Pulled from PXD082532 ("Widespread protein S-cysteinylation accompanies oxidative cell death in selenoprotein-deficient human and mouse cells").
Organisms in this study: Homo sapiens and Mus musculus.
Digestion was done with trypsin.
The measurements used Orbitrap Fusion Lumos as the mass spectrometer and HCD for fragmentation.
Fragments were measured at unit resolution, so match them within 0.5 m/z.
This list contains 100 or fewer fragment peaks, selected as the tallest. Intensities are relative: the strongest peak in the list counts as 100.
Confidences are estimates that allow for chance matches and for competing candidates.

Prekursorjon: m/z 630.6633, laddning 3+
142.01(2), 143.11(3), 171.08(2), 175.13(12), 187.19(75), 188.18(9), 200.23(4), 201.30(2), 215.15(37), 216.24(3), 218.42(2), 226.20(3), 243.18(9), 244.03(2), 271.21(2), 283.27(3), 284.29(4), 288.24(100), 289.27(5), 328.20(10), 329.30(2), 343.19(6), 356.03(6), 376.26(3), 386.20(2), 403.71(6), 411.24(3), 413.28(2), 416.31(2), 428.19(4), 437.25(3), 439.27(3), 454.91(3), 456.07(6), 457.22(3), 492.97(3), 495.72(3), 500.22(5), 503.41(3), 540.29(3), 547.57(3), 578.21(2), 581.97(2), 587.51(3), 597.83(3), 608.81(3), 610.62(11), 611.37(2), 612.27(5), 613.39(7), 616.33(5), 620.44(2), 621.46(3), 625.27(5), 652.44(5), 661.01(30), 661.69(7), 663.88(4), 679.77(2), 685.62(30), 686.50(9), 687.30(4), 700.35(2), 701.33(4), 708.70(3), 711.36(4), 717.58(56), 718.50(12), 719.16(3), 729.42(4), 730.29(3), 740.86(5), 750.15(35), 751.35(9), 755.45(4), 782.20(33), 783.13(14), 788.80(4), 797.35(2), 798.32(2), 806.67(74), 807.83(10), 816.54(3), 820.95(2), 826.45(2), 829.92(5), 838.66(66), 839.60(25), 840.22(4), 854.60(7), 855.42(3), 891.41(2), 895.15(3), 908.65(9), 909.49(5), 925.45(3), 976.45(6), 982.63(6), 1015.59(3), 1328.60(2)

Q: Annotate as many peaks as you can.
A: y1+ = 175.13, a2+ = 187.19, b2+ = 215.15, b3+ = 328.20, b4-H2O+ = 439.27, y11++ or b11-NH3++ = 610.62, y12++ = 661.01, y13++ = 717.58, y14++ = 782.20, y15++ = 838.66, y16++ = 895.15, y9+ = 976.45

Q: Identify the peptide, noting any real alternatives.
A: TILEITSRPQPSSSAM[Oxidation]R
Certainty: very strong

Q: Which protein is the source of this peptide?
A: Dedicator of cytokinesis protein 4 (DOCK4, Q8N1I0, Homo sapiens), residues 889 to 905.

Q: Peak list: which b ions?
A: b2 and b3.

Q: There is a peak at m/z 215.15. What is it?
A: The annotation at m/z 215.15 is b2+, which stands for the first 2 residues (TI), charge 1+.